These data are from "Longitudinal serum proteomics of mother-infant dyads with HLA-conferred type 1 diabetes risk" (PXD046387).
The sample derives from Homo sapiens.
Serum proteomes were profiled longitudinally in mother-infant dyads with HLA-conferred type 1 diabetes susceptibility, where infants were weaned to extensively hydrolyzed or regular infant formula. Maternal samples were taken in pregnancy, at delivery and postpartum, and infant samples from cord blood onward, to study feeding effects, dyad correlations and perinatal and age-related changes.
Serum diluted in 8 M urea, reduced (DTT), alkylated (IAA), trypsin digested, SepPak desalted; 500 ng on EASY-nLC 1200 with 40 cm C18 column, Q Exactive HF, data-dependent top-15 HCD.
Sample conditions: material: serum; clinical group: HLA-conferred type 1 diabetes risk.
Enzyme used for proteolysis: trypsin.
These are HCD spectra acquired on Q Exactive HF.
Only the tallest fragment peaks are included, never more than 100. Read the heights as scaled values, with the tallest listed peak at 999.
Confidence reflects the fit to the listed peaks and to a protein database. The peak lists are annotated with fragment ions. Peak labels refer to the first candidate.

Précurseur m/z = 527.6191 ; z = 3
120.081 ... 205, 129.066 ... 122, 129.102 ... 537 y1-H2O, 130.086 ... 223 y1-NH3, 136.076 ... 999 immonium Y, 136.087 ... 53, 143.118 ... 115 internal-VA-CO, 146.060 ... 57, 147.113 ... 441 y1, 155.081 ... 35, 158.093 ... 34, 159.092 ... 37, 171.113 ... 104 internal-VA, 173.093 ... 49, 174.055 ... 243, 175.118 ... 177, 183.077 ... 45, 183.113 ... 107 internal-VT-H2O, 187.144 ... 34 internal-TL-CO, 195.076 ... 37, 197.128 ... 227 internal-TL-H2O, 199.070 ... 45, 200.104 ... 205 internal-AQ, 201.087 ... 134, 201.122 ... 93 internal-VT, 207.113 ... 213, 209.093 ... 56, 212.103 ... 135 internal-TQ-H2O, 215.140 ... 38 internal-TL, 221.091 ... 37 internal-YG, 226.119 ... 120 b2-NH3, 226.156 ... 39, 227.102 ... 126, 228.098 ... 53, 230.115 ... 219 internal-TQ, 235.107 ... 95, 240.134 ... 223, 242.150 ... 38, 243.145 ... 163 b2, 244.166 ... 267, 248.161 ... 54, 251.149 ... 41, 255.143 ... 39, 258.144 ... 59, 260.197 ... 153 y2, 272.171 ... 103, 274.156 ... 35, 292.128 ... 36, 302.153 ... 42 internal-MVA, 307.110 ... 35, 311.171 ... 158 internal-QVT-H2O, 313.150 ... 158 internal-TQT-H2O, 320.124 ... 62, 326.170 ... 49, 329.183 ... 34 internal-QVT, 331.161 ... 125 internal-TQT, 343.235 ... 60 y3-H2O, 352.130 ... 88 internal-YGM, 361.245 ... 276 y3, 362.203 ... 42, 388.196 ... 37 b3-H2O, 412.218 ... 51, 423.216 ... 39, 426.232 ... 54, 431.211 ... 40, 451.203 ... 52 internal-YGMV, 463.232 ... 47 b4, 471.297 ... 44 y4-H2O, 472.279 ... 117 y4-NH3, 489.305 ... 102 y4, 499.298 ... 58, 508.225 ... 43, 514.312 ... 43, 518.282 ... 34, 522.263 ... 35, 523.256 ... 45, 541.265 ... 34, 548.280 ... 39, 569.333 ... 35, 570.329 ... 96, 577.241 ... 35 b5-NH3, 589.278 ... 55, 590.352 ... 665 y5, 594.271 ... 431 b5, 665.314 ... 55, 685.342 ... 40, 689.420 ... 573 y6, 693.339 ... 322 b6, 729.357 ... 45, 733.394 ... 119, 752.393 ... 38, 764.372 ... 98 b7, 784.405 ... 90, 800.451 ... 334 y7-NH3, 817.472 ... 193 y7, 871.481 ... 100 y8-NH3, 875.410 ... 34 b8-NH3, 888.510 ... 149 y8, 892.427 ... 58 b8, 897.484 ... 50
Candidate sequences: {"NKYGMVAQVTQTLK": "secure, 99%"}
Molecular formula: C69H117N19O21S; Monoisotopic mass: 1579.8392 Da; Mass error: -2.4 ppm; Precursor neutral mass: 1579.835 Da; Order not fixed by the main ion series: N1-K2, Y3-G4